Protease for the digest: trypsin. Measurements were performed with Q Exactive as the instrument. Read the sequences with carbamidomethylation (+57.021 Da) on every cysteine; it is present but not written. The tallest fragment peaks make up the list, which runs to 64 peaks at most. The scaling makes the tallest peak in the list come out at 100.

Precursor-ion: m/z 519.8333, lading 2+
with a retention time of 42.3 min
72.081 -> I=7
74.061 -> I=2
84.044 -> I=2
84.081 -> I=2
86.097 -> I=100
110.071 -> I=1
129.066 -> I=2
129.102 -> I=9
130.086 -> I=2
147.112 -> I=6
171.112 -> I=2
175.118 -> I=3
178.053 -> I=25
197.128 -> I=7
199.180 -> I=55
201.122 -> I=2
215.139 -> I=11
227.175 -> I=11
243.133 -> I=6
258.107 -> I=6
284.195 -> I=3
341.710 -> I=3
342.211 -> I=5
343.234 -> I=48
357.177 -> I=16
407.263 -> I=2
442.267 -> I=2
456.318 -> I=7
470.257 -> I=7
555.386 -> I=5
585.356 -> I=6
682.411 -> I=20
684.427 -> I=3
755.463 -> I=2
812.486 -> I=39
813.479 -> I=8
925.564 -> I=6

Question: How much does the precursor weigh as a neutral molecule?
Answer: Evaluating 2 × (m/z − 1.00728) gives 1037.652 Da.

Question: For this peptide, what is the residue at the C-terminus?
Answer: K, lysine.

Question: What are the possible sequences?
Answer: LLGAEVIPVK - 0.99

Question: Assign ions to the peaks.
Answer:
ion	m/z
y1+	147.112
y3+	343.234
y4+	456.318
y5+	555.386
y6+	684.427
y7+	755.463
y8+	812.486
y9+	925.564
b2+	227.175
b3+	284.195
y1-H2O+	129.102
y1-NH3+	130.086
a2+	199.180
int. GA	129.066
int. LG	171.112
int. PV	197.128
int. GAE	258.107
int. GAEV	357.177
imm(V)	72.081
imm(E-H2O)	84.044
imm(K-NH3)	84.081
imm(L/I)	86.097

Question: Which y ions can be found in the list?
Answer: y1, y3, y4, y5, y6, y7, y8 and y9.

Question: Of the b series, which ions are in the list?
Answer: b2 and b3.

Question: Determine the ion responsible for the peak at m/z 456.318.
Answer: m/z 456.318 = y4+; the last 4 residues (IPVK), charge 1+.

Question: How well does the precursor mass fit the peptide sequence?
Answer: The deviation from the calculated m/z of 519.8315 is +3.4 ppm.